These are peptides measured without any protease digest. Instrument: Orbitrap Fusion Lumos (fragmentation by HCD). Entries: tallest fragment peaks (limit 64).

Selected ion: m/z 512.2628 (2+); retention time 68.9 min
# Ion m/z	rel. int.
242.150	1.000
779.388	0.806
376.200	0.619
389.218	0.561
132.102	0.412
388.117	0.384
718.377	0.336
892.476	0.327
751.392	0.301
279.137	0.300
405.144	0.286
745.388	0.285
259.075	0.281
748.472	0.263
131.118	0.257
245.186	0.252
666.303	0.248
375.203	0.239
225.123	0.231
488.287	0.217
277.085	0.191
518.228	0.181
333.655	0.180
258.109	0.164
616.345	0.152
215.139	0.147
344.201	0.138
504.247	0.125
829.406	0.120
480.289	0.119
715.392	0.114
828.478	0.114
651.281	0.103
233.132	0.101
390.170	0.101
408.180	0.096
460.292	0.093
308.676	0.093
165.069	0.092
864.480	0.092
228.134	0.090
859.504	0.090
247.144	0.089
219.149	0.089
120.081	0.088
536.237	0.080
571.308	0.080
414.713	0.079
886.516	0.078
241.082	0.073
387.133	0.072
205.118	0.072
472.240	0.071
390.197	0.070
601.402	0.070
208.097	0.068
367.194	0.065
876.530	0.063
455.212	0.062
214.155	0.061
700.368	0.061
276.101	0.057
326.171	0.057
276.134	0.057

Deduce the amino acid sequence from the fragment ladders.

Precursor: m/z 512.2628; charge: 2+; neutral mass: 1022.511 Da.

y ions: C-terminus first, starting mass water plus a proton (19.018):
y1 132.102: +113.084 = L/I
y2 279.137: +147.035 = M(+15.99)
y3 408.180: +129.043 = E
y4 536.237: +128.057 = Q
End of the y ladder to MH+: 487.28 = an unread stretch

b series read N-terminus first; origin at a proton (1.007):
b2 242.150: +241.143 = a gap, perhaps L/I + Q
b3 389.218: +147.068 = F
b4 488.287: +99.069 = V
b5 616.345: +128.058 = Q
b6 745.388: +129.043 = E
Delta mass, final b ion to full peptide (MH+ minus water): 260.12 = a gap, perhaps L/I + M(+15.99), or P + Y

That gives [241.143]FVQEM[+15.9949]L; these steps do not settle the rest. Leu and Ile weigh the same, so both are written L.

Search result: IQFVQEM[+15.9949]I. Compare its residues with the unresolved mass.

IQ weighs 241.143, for the gap of 241.143.
Peptide mass: 1022.511 Da (calculated).

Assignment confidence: 99%
Ions assigned: 120.081 [imm(F)] | 132.102 [y1+] | 214.155 [a2+] | 215.139 [y2-CH4SO+] | 225.123 [b2-NH3+] | 242.150 [b2+] | 279.137 [y2+] | 375.203 [internal-QFV] | 387.133 [internal-QEM[+15.9949]-H2O] | 389.218 [b3+] | 390.170 [y3-H2O+] | 405.144 [internal-QEM[+15.9949]] | 408.180 [y3+] | 460.292 [a4+] | 472.240 [y4-CH4SO+] | 488.287 [b4+] | 504.247 [internal-FVQE] | 518.228 [y4-H2O+] | 536.237 [y4+] | 571.308 [y5-CH4SO+] | 616.345 [b5+] | 718.377 [y6-CH4SO+] | 745.388 [b6+]
Probable co-eluting peptide: M[+15.9949]QFRSILI [z=2] - 245.186 [y2+] | 276.101 [b2+] | 601.402 [y5+] | 666.303 [b5+] | 748.472 [y6+] | 779.388 [b6+] | 876.530 [y7+] | 892.476 [b7+]